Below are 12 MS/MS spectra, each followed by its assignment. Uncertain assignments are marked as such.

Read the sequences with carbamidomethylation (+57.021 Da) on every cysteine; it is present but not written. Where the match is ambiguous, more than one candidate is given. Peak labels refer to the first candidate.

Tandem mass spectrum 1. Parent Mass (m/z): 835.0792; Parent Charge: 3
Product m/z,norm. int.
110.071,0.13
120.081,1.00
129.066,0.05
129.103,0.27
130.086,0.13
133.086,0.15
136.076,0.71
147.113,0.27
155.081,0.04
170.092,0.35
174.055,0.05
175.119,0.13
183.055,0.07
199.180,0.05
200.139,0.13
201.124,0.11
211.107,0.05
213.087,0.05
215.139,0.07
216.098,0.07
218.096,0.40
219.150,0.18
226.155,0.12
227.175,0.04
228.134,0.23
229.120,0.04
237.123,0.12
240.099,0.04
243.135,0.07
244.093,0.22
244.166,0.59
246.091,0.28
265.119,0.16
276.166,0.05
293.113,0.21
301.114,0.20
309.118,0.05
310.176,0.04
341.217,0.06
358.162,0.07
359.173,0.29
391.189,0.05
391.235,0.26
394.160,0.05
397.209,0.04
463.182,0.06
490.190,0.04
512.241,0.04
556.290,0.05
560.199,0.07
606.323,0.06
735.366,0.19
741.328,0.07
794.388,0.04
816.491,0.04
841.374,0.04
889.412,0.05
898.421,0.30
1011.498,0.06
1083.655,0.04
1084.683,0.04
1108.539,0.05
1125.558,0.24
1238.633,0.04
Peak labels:
y(1) +K 147.113
y(2) +P 244.166
y(3) +F 391.235
y(5) +NT 606.323
y(6) +E 735.366
y(7) +Y 898.421
y(8) +L 1011.498
y(9) +N 1125.558
y(10) +L 1238.633
b(2) +NM 246.091
b(3) +I 359.173
y(1)-H2O 129.103
y(1)-NH3 130.086
y(2)-H2O 226.155
y(9)-NH3 1108.539
b(7)-NH3 741.328
b(8)-H2O 841.374
a(2) 218.096
IL-CO internal 199.180
IN-CO internal 200.139
VT internal 201.124
EI-CO internal 215.139
NT internal 216.098
IL internal 227.175
IN internal 228.134
TY-CO internal 237.123
EI internal 243.135
NE internal 244.093
TY internal 265.119
YE internal 293.113
NEG internal 301.114
ILN internal 341.217
TYE internal 394.160
Imm-F 120.081
Imm-Y 136.076
Interpretation: NMINEGVTYEILNLYENTFPK at M+1, 99%
Intensity explained: 77%

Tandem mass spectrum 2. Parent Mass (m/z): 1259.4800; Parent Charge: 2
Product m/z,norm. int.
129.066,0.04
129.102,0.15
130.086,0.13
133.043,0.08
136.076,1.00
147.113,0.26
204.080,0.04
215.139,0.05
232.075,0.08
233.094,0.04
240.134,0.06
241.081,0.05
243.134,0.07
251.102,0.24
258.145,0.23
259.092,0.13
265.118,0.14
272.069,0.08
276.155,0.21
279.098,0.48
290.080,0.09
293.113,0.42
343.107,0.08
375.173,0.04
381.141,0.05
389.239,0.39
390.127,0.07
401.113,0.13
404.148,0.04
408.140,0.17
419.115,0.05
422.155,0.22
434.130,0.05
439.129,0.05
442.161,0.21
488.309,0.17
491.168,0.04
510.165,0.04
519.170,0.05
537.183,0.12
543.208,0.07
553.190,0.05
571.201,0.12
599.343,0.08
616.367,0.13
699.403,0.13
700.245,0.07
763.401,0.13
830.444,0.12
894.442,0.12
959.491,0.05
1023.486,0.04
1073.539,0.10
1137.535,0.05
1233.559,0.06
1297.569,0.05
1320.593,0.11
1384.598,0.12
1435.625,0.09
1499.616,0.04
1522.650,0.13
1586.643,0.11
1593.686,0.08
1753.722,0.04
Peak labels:
y(1) +K 147.113
y(2) +E 276.155
y(3) +L 389.239
y(4) +V 488.309
y(5) +Q 616.367
y(6) +M(ox) 763.401
y(7) +M 894.442
y(8) +E 1023.486
y(9) +N 1137.535
y(10) +C 1297.569
y(11) +S 1384.598
y(12) +D 1499.616
y(13) +S 1586.643
b(2) +YD 279.098
b(3) +Y 442.161
b(4) +E 571.201
b(5) +E 700.245
y(1)-H2O 129.102
y(1)-NH3 130.086
y(2)-H2O 258.145
y(5)-NH3 599.343
y(6)-CH4SO 699.403
y(7)-CH4SO 830.444
y(8)-CH4SO 959.491
y(10)-CH4SO 1233.559
y(11)-CH4SO 1320.593
y(12)-CH4SO 1435.625
y(13)-CH4SO 1522.650
y(14)-CH4SO 1593.686
y(15)-CH4SO 1753.722
b(4)-H2O 553.190
a(2) 251.102
a(4) 543.208
CA-CO internal 204.080
LE-CO internal 215.139
CA internal 232.075
EE-H2O internal 241.081
LE internal 243.134
EE internal 259.092
YE-CO internal 265.118
EC-H2O internal 272.069
EC internal 290.080
YE internal 293.113
DYE-H2O internal 390.127
YEE-H2O internal 404.148
DYE internal 408.140
YEE internal 422.155
DYEE internal 537.183
Imm-C(cam) 133.043
Imm-Y 136.076
Interpretation: YDYEECASDSCNEMM(ox)QVLEK at M+1, 95%
Intensity explained: 90%

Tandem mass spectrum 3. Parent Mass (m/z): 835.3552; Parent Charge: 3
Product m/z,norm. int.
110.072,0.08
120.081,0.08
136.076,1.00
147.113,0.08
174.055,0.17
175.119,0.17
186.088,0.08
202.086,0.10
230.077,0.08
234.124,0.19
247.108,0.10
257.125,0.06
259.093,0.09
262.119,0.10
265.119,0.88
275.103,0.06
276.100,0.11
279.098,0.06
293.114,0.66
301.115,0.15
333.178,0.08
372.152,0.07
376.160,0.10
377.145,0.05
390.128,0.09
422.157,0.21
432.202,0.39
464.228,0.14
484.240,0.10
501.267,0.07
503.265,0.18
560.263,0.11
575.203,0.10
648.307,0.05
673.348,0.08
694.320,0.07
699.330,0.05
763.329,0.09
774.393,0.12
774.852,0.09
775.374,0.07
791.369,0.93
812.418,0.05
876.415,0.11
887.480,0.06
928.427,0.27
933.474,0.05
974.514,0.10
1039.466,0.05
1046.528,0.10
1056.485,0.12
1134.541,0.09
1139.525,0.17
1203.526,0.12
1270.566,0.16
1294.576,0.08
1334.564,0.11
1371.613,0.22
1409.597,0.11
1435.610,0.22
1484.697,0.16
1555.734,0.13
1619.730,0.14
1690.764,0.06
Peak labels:
y(1) +R 175.119
y(3) +AW(diox) 464.228
y(5) +TE 694.320
y(6) +P 791.369
y(7) +H 928.427
y(8) +Q 1056.485
y(9) +M(ox) 1203.526
y(10) +M 1334.564
y(11) +T 1435.610
y(12)^2+ +L 774.852
y(13) +A 1619.730
y(14) +A 1690.764
b(2) +YE 293.114
b(3) +E 422.157
y(2)-NH3 376.160
y(8)-NH3 1039.466
y(9)-CH4SO 1139.525
y(10)-CH4SO 1270.566
y(11)-CH4SO 1371.613
y(12)-CH4SO 1484.697
y(13)-CH4SO 1555.734
b(2)-H2O 275.103
a(2) 265.119
NA internal 186.088
DN internal 230.077
NAA internal 257.125
EE internal 259.093
M(ox)Q internal 276.100
YD internal 279.098
DNA internal 301.115
DNAA internal 372.152
Imm-H 110.072
Imm-Y 136.076
Interpretation: YEEYDNAALTMM(ox)QHPTEAW(diox)R, 85%
Precursor error: +0.7 ppm
Intensity explained: 69%

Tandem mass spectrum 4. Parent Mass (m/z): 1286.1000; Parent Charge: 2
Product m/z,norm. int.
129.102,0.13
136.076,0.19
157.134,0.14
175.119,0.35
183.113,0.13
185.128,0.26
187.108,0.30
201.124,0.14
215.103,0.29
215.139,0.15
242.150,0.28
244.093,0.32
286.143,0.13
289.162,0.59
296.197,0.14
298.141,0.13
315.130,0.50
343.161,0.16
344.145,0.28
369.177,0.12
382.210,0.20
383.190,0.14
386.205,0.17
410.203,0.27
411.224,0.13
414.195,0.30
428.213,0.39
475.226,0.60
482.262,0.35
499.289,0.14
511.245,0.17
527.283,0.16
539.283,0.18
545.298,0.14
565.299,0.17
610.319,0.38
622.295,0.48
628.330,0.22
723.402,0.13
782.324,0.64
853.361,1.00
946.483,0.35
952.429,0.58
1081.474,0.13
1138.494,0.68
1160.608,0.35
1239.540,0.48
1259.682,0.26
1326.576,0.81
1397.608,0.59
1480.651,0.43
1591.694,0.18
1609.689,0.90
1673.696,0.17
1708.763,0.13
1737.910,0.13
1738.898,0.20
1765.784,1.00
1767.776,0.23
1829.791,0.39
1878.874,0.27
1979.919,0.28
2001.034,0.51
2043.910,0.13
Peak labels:
y(1) +R 175.119
y(2) +N 289.162
y(4) +GE 475.226
y(5) +F 622.295
y(6) +C 782.324
y(7) +A 853.361
y(8) +V 952.429
y(9) +E 1081.474
y(10) +G 1138.494
y(11) +T 1239.540
y(12) +S 1326.576
y(13) +A 1397.608
y(15) +EM(ox) 1673.696
y(17) +GV 1829.791
y(19) +TL 2043.910
b(2) +LA 185.128
b(3) +G 242.150
b(5) +AD 428.213
b(6) +V 527.283
b(7) +T 628.330
y(14)-CH4SO 1480.651
y(15)-CH4SO 1609.689
y(16)-CH4SO 1708.763
y(17)-CH4SO 1765.784
y(18)-CH4SO 1878.874
y(19)-CH4SO 1979.919
b(5)-H2O 410.203
b(7)-H2O 610.319
b(8)-H2O 723.402
a(2) 157.134
a(6) 499.289
VT-H2O internal 183.113
DV-CO internal 187.108
VT internal 201.124
DV internal 215.103
TL internal 215.139
EN internal 244.093
AGAD internal 315.130
GADV internal 343.161
Interpretation: LAGADVTLGVEM(ox)ASTGEVACFGENR at M+1, 99%
Intensity explained: 74%

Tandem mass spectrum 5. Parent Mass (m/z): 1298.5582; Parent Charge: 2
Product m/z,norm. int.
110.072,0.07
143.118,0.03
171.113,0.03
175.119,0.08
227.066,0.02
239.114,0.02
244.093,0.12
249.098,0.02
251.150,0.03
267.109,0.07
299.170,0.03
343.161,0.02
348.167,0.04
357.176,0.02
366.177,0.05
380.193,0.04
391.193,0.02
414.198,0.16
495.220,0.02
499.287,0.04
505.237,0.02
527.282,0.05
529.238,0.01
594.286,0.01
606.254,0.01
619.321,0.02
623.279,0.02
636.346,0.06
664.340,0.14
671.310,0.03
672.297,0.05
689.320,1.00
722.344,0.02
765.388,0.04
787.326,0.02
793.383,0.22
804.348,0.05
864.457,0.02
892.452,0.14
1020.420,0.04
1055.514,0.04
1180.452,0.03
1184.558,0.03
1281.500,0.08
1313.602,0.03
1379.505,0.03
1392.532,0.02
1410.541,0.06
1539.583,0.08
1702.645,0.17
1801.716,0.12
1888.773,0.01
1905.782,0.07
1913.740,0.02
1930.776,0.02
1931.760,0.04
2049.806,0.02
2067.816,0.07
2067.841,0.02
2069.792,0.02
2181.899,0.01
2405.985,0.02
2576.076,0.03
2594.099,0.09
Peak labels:
y(1) +R 175.119
y(3) +SE 391.193
y(4) +N 505.237
y(6) +PS 689.320
y(7) +D 804.348
y(9) +SE 1020.420
y(10) +C 1180.452
y(11) +T 1281.500
y(12) +E 1410.541
y(13) +E 1539.583
y(14) +Y 1702.645
y(15) +V 1801.716
y(17) +HE 2067.816
b(2) +AV 171.113
b(3) +Q 299.170
b(4) +D 414.198
b(5) +I 527.282
b(6) +H 664.340
b(7) +E 793.383
b(8) +V 892.452
b(9) +Y 1055.514
b(10) +E 1184.558
b(11) +E 1313.602
b(16) 1905.782
y(6)-H2O 671.310
y(6)-NH3 672.297
y(7)-NH3 787.326
y(12)-H2O 1392.532
y(16)-NH3 1913.740
y(17)-H2O 2049.806
y(20)-H2O 2405.985
a(2) 143.118
a(5) 499.287
a(6) 636.346
a(7) 765.388
a(8) 864.457
parent 2594.099
HE-CO internal 239.114
QD internal 244.093
HE-H2O internal 249.098
IH internal 251.150
HE internal 267.109
VQD internal 343.161
QDI internal 357.176
DIH internal 366.177
IHE internal 380.193
DIHE internal 495.220
HEVY internal 529.238
Imm-H 110.072
Interpretation: AVQDIHEVYEETCSEDPSNSER at M+2, 99%
Intensity explained: 92%

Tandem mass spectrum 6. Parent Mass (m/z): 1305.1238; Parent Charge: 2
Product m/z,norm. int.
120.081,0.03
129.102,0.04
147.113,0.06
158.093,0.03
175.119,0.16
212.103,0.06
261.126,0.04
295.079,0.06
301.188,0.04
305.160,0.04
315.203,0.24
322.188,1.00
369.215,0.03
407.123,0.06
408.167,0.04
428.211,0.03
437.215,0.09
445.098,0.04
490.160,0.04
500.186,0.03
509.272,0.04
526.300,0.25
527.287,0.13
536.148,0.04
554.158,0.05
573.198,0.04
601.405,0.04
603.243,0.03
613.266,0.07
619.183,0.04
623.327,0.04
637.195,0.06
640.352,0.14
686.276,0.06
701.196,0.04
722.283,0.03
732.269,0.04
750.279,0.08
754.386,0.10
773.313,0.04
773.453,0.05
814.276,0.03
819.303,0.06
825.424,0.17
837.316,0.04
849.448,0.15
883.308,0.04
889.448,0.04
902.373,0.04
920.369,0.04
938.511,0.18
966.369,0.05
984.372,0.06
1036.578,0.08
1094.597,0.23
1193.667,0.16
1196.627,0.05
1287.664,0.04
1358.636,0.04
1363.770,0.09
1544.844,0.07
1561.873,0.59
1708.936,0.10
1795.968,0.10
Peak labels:
y(1) +K 147.113
y(3) +PA 315.203
y(5) +PN 526.300
y(7) +NN 754.386
y(8) +A 825.424
y(9) +L 938.511
y(11) +GV 1094.597
y(12) +V 1193.667
y(14) +GI 1363.770
y(16) +PT 1561.873
y(17) +F 1708.936
y(18) +S 1795.968
b(5) 554.158
b(6) +M(ox) 701.196
b(7) +L 814.276
y(1)-H2O 129.102
y(5)-NH3 509.272
y(16)-NH3 1544.844
b(5)-H2O 536.148
b(6)-CH4SO 637.195
b(7)-CH4SO 750.279
b(8)-CH4SO 837.316
b(8)-H2O 883.308
NP internal 212.103
M(ox)L internal 261.126
PTGI internal 369.215
Imm-F 120.081
Interpretation: MSGDM(diox)M(ox)LSFPTGIVGVLANNPNPAK, 80%; or M(ox)SGDMM(diox)LSFPTGIVGVLANNPNPAK, 5%

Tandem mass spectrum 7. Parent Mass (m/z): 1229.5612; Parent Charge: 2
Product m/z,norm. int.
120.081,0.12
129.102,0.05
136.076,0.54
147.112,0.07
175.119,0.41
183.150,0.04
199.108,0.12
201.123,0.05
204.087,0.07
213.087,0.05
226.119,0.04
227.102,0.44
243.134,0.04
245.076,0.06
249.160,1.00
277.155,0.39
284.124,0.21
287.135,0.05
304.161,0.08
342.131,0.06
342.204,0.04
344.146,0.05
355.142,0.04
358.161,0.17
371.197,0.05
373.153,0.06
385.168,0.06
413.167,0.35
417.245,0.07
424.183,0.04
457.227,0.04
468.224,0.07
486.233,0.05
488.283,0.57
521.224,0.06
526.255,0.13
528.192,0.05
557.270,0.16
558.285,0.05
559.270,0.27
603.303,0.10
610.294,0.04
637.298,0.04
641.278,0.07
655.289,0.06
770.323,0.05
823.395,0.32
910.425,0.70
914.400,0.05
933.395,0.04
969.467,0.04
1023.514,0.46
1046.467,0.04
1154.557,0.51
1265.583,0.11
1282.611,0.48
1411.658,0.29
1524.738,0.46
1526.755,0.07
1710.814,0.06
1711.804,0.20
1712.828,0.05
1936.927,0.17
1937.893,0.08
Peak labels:
y(1) +R 175.119
y(2) +E 304.161
y(3) +L 417.245
y(4) +A 488.283
y(5) +D 603.303
y(7) +GY 823.395
y(8) +S 910.425
y(9) +L 1023.514
y(10) +M 1154.557
y(11) +Q 1282.611
y(12) +E 1411.658
y(13) +L 1524.738
y(15) +GE 1710.814
b(2) +YI 277.155
b(4) +ED 521.224
b(8) 933.395
b(9) +L 1046.467
y(2)-NH3 287.135
y(11)-NH3 1265.583
a(2) 249.160
PE-CO internal 199.108
LS internal 201.123
DP internal 213.087
PE internal 227.102
IE internal 243.134
ED internal 245.076
PEG internal 284.124
EDP internal 342.131
IED internal 358.161
PEGE internal 413.167
PEGEL internal 526.255
Imm-Y 136.076
y(15) iso1 1711.804
Interpretation: YIEDPEGELEQMLSGYDALER at M+1, 99%
Intensity explained: 80%

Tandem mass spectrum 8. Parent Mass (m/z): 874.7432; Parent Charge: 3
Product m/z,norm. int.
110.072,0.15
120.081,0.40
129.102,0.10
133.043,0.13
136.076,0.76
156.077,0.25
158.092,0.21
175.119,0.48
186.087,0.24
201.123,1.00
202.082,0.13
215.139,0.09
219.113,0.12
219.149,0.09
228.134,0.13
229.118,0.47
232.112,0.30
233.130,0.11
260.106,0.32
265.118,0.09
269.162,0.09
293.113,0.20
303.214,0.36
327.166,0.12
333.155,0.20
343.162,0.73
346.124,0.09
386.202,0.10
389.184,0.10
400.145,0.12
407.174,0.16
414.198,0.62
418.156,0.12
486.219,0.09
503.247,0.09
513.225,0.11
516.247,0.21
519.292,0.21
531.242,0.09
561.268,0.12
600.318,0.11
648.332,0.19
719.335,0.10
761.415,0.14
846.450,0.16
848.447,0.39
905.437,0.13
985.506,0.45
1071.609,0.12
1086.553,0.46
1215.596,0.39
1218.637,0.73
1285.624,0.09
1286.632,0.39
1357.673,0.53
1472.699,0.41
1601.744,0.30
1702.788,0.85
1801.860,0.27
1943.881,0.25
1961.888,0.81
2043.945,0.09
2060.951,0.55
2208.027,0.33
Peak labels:
y(1) +R 175.119
y(2) +K 303.214
y(4) +SE 519.292
y(5) +E 648.332
y(6) +I 761.415
y(7) +S 848.447
y(8) +H 985.506
y(9) +T 1086.553
y(10) +E 1215.596
y(11) +A 1286.632
y(12) +A 1357.673
y(13) +D 1472.699
y(14) +E 1601.744
y(15) +T 1702.788
y(16) +V 1801.860
y(17) +C 1961.888
y(18) +V 2060.951
y(19) +F 2208.027
b(2) +DL 229.118
b(3) +N 343.162
b(4) +A 414.198
b(5) +F 561.268
y(1)-NH3 158.092
y(17)-H2O 1943.881
y(18)-NH3 2043.945
a(2) 201.123
a(4) 386.202
NA internal 186.087
AF internal 219.113
LN internal 228.134
VC-CO internal 232.112
VC internal 260.106
NAF internal 333.155
TED internal 346.124
FVC internal 407.174
Imm-H 110.072
Imm-F 120.081
Imm-C(cam) 133.043
Interpretation: DLNAFVCVTEDAAETHSIESEKR at M+1, 98%
Intensity explained: 75%

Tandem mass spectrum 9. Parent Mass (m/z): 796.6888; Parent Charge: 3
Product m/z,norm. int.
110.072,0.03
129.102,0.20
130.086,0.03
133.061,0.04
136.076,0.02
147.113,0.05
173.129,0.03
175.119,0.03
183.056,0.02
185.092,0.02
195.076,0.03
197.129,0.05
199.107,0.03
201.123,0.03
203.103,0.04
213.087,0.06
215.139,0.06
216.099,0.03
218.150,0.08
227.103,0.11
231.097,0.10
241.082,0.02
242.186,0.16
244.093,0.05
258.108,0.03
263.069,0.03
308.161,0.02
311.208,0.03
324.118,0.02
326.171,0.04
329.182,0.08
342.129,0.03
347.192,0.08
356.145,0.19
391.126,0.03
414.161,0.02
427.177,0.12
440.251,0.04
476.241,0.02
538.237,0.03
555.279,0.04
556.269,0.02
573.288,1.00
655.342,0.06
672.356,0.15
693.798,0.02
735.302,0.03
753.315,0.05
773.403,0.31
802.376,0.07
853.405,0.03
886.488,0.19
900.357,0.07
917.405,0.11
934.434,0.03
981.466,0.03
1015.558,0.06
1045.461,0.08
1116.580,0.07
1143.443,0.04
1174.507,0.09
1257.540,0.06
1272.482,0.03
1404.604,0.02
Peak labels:
y(1) +K 147.113
y(2) +A 218.150
y(3) +E 347.192
y(5) +PE 573.288
y(6) +V 672.356
y(7) +T 773.403
y(8) +I 886.488
y(10) +TE 1116.580
b(2) +KL 242.186
b(6) 753.315
b(7) +M(ox) 900.357
b(9) +DQ 1143.443
b(10) +E 1272.482
y(1)-H2O 129.102
y(1)-NH3 130.086
y(2)-NH3 201.123
y(3)-H2O 329.182
y(5)-H2O 555.279
b(3)-H3PO4 311.208
b(4)-H3PO4 440.251
b(6)-H3PO4 655.342
b(6)-H2O 735.302
b(7)-H3PO4 802.376
b(8)-H3PO4 917.405
b(9)-H3PO4 1045.461
b(10)-H3PO4 1174.507
b(12)-H3PO4 1404.604
VP internal 197.129
PE-CO internal 199.107
ET-CO internal 203.103
ET-H2O internal 213.087
IT internal 215.139
SQ internal 216.099
PE internal 227.103
ET internal 231.097
DQ internal 244.093
QE internal 258.108
M(ox)D internal 263.069
VPE-H2O internal 308.161
VPE internal 326.171
PEE internal 356.145
QM(ox)D internal 391.126
Interpretation: KLS(ph)ESQM(ox)DQETEITVPEEAK, 90%; or KLSES(ph)QM(ox)DQETEITVPEEAK, 5%
Precursor error: -0.2 ppm
Intensity explained: 84%

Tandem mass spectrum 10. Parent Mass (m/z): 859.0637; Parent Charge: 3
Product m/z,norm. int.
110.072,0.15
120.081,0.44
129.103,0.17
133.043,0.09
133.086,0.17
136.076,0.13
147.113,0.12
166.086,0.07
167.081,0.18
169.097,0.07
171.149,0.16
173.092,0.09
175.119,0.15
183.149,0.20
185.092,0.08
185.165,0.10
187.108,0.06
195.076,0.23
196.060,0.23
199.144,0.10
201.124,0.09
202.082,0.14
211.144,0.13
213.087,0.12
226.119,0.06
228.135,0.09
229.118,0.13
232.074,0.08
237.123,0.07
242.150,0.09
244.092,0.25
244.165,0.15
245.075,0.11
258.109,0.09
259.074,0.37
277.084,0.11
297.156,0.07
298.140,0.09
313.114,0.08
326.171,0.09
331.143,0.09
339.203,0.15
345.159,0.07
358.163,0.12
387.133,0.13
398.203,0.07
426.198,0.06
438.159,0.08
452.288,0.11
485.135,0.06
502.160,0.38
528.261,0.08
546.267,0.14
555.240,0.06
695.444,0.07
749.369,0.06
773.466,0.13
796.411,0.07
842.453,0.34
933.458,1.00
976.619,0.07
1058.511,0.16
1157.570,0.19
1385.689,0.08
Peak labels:
y(1) +F 166.086
y(2) +A 237.123
y(5) +HAT 546.267
y(7) +HL 796.411
y(9) +FD 1058.511
y(10) +V 1157.570
y(12) +EV 1385.689
b(2) +EM(ox) 277.084
y(5)-H2O 528.261
b(2)-CH4SO 213.087
b(2)-H2O 259.074
b(3)-H2O 387.133
b(4)-H2O 502.160
b(5)-CH4SO 555.240
Imm-H 110.072
Imm-F 120.081
Interpretation: EM(ox)QDVESNLQEVVFDHLHATAF, 90%
Precursor error: -0.2 ppm
Intensity explained: 29%

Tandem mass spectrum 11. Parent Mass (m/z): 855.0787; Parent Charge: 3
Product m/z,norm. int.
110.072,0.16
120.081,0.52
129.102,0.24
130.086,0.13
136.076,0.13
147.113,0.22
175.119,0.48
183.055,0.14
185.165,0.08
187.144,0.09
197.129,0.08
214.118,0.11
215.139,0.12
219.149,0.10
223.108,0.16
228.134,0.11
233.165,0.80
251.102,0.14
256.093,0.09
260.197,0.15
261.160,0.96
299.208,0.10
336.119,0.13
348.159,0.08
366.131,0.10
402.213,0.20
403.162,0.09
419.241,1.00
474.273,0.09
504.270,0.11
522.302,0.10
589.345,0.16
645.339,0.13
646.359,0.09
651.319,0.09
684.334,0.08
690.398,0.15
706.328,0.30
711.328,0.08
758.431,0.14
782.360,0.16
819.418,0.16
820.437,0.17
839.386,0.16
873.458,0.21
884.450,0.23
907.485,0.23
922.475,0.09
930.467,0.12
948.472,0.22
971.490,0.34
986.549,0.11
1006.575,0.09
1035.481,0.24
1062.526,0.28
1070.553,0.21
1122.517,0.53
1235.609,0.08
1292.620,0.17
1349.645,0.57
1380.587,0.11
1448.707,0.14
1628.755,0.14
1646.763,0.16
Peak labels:
y(1) +K 147.113
y(2) +L 260.197
y(5) +M(ox)NY 684.334
y(7) +SL 884.450
y(8) +S 971.490
y(9) +V 1070.553
b(2) +LT 215.139
b(6) 711.328
b(7) +A 782.360
b(8) +G 839.386
b(14) 1380.587
y(1)-H2O 129.102
y(1)-NH3 130.086
y(8)-CH4SO 907.485
b(2)-H2O 197.129
a(2) 187.144
Imm-H 110.072
Imm-Y 136.076
Interpretation: LTACHQAGPSN(deam)GQGLVSSLM(ox)NYLK, 85%; or LTACHQAGPSNGQ(deam)GLVSSLM(ox)NYLK, 5%
Precursor error: -2.5 ppm
Intensity explained: 22%

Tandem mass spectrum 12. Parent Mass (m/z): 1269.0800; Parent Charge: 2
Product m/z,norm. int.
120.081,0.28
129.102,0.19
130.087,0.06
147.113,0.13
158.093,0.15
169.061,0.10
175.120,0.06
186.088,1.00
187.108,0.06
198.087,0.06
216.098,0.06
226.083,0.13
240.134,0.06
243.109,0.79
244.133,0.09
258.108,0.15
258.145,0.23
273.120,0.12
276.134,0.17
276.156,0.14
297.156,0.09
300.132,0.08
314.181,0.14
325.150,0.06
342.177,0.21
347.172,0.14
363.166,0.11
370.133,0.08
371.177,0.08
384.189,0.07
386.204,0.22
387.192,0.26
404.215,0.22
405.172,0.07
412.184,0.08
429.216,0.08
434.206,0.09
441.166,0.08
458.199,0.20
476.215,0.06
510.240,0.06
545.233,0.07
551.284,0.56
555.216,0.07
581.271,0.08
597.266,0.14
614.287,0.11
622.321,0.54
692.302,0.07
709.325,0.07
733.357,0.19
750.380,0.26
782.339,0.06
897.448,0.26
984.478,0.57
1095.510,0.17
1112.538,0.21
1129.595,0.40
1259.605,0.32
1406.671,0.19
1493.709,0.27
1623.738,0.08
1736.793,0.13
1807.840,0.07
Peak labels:
y(1) +K 147.113
y(2) +E 276.156
y(3) +Q 404.215
y(4) +F 551.284
y(5) +A 622.321
y(6) +Q 750.380
y(7) +F 897.448
y(8) +S 984.478
y(9) +Q 1112.538
y(10) +F 1259.605
y(11) +F 1406.671
y(12) +S 1493.709
y(14) +NE 1736.793
y(15) +A 1807.840
b(2) +NA 186.088
b(3) +G 243.109
b(4) +V 342.177
b(7) +SGQ 614.287
y(1)-H2O 129.102
y(1)-NH3 130.087
y(2)-H2O 258.145
y(3)-H2O 386.204
y(3)-NH3 387.192
y(6)-NH3 733.357
y(9)-NH3 1095.510
b(2)-NH3 169.061
b(3)-NH3 226.083
b(4)-NH3 325.150
b(5)-NH3 412.184
b(7)-NH3 597.266
b(9)-NH3 782.339
a(2) 158.093
a(4) 314.181
VS internal 187.108
QS-H2O internal 198.087
QS internal 216.098
QE internal 258.108
SGQ internal 273.120
FQ internal 276.134
GQN internal 300.132
FQA internal 347.172
FQS internal 363.166
SFQA internal 434.206
AFQE internal 476.215
Imm-F 120.081
Interpretation: NAGVSGQNANESFFQSFQAFQEK at M+2, 95%
Intensity explained: 84%

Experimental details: The study covers Spodoptera frugiperda and Trichoplusia ni. The protein sample was treated with trypsin for digestion. Fragment peaks have been charge-reduced to 1+ wherever their charge could be determined.